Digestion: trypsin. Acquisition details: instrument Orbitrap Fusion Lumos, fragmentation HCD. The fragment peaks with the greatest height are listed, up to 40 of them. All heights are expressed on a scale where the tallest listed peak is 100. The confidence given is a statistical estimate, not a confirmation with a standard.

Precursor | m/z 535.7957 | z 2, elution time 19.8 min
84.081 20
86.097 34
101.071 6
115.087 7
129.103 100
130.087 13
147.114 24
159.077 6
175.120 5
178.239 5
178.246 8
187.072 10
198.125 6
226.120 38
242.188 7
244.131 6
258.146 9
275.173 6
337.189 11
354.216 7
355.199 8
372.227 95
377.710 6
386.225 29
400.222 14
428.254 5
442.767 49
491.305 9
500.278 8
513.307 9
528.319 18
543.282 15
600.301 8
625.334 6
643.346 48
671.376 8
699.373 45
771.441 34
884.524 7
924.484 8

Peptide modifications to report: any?
None.

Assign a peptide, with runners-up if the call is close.
ADIKDGVPQK
ID confidence: confident, 99%

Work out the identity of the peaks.
immonium K-NH3 = 84.08, immonium L/I = 86.10, immonium Q = 101.07, y1-H2O = 129.10, y1-NH3 = 130.09, y1 = 147.11, a2 = 159.08, b2 = 187.07, internal-PQ-CO = 198.13, internal-PQ = 226.12, internal-IK = 242.19, internal-KD = 244.13, y2-NH3 = 258.15, y2 = 275.17, y3-H2O = 354.22, y3-NH3 = 355.20, y3 = 372.23, y7-NH3(2+) = 377.71, y7(2+) = 386.23, internal-KDGV = 400.22, b4 = 428.25, y8(2+) = 442.77, y9(2+) = 500.28, y5 = 528.32, b5 = 543.28, b6 = 600.30, y6-H2O = 625.33, y6 = 643.35, a7 = 671.38, b7 = 699.37, y7 = 771.44, y8 = 884.52, b9 = 924.48

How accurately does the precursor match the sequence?
The m/z calculates to 535.7957, so the error is +0.1 ppm.

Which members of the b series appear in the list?
b2, b4, b5, b6, b7 and b9.